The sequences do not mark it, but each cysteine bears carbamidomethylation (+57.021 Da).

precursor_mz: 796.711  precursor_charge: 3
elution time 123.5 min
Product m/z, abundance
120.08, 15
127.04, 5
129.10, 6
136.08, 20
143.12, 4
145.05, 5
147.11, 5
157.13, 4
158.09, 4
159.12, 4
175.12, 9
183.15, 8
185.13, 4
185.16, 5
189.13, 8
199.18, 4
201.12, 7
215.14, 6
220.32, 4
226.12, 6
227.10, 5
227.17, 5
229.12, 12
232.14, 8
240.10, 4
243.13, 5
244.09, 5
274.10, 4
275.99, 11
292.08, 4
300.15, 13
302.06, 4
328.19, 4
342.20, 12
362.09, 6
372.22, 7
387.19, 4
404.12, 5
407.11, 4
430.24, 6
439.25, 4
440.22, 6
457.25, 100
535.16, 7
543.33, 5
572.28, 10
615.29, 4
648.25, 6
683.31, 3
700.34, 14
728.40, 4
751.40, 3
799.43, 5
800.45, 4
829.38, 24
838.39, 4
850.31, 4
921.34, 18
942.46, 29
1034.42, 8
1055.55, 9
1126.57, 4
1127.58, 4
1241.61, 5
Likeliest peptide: MCDQISDAILDAILEQDPQGR (confidence 0.99)
Modifications: only the fixed ones
Elemental formula: C98H162N28O37S2
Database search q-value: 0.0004
Observed mass: 2387.111 Da
Residues the ladder does not order: M1-C2, S6-D7, P18-Q19
Labelled peaks:
- 175.12: y1
- 232.14: y2
- 457.25: y4
- 572.28: y5
- 700.34: y6
- 829.38: y7
- 942.46: y8
- 1055.55: y9
- 1126.57: y10
- 1241.61: y11
- 292.08: b2
- 407.11: b3
- 535.16: b4
- 648.25: b5
- 850.31: b7
- 921.34: b8
- 1034.42: b9
- 158.09: y1-NH3
- 440.22: y4-NH3
- 683.31: y6-NH3
- 157.13: internal AI-CO
- 185.13: internal AI
- 199.18: internal IL-CO
- 201.12: internal IS
- 215.14: internal LE-CO
- 226.12: internal PQ
- 227.17: internal IL
- 229.12: internal LD
- 243.13: internal LE
- 244.09: internal DQ
- 274.10: internal SDA
- 300.15: internal DAI
- 342.20: internal ILD
- 387.19: internal ISDA
- 404.12: internal CDQ
- 1127.58: y10 iso1

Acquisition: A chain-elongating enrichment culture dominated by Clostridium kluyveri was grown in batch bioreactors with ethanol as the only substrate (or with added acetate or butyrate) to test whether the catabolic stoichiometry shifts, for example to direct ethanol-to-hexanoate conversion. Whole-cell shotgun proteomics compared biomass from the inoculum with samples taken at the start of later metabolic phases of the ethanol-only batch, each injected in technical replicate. Experimental condition: organism: Clostridium kluyveri-dominated enrichment culture; material: cell pellet; medium: mineral medium. Protein cleavage by trypsin. These are HCD spectra acquired on Q Exactive.